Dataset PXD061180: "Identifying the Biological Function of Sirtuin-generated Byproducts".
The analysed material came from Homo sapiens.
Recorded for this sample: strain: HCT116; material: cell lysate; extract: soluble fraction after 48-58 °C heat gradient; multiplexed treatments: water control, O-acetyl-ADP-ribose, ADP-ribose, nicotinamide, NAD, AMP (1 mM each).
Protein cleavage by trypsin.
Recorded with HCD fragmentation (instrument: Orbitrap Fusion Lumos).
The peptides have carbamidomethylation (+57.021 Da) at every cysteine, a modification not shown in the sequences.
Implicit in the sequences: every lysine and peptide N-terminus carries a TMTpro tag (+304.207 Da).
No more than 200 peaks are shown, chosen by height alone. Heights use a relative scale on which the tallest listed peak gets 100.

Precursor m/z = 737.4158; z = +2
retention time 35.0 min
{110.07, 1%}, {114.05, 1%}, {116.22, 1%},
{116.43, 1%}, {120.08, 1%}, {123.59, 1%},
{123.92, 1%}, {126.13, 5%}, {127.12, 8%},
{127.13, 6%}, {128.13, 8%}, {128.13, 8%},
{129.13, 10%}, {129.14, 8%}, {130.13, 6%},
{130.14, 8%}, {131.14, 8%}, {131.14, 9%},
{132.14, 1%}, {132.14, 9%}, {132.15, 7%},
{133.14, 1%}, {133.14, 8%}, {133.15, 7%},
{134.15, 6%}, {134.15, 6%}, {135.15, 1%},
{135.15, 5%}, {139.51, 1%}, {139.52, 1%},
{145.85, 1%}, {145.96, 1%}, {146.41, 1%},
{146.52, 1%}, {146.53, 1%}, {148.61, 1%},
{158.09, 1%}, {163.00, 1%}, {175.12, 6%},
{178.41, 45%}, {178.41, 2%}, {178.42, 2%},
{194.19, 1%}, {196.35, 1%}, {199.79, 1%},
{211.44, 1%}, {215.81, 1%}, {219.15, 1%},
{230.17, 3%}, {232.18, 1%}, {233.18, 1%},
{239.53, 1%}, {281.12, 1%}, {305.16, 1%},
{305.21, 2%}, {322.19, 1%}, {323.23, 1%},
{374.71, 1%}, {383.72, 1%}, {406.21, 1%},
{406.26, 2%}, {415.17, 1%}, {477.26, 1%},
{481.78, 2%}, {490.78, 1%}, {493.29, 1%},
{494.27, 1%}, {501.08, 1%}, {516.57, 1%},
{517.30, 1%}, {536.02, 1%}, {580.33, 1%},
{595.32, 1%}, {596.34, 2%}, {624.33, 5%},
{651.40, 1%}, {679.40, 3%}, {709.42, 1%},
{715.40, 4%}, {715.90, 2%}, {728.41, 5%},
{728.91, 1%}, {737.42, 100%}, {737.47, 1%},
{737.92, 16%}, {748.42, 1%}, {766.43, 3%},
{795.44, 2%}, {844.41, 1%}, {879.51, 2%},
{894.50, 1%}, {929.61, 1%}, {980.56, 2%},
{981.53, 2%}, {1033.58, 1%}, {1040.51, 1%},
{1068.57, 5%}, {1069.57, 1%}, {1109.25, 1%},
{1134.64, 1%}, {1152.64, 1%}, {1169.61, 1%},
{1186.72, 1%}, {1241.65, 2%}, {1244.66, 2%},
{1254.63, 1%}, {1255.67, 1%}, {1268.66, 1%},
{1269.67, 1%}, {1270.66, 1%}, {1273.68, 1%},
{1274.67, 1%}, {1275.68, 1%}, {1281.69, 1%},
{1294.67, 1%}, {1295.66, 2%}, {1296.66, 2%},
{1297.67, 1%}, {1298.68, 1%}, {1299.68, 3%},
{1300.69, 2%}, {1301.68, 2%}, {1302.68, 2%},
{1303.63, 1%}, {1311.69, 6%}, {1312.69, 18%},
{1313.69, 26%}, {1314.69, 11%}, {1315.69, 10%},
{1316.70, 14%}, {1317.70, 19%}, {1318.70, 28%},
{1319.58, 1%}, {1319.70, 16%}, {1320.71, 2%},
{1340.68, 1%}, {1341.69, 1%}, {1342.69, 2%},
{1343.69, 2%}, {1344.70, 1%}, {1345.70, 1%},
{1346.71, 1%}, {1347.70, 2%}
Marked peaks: y1 175.12, y2 322.19, y4 494.27, y5 595.32, y7 795.44, y8 894.50, y9 981.53, y10 1068.57, b1 406.26, b2 493.29, b3 580.33, b4 679.40, b5 766.43, b6 879.51, b7 980.56, b9 1152.64, y1-NH3 158.09, y2-NH3 305.16, y3-NH3 406.21, b5-H2O 748.42, b8-H2O 1033.58, b9-H2O 1134.64, a4 651.40, parent-H2O++ 728.41, parent++ 737.42, immonium F 120.08, intact tag 305.21, reporter ion 126.13, reporter ion 127.12, reporter ion 127.13, reporter ion 128.13, reporter ion 128.13, reporter ion 129.13, reporter ion 129.14, reporter ion 130.13, reporter ion 130.14, reporter ion 131.14, reporter ion 131.14, reporter ion 132.14, reporter ion 132.14, reporter ion 132.15, reporter ion 133.14, reporter ion 133.14, reporter ion 133.15, reporter ion 134.15, reporter ion 134.15, reporter ion 135.15, reporter ion 135.15, parent-H2O++ iso1 728.91, parent++ iso1 737.92, y10 iso1 1069.57
Potential peptides:
* TSSVSLTATFR, 99%
Chemical formula: C58[13C]7H109N15[15N]2O21
Error: +0.7 ppm
Explained intensity: 51%
Organism: Homo sapiens
Order not shown by the fragments: A8-T9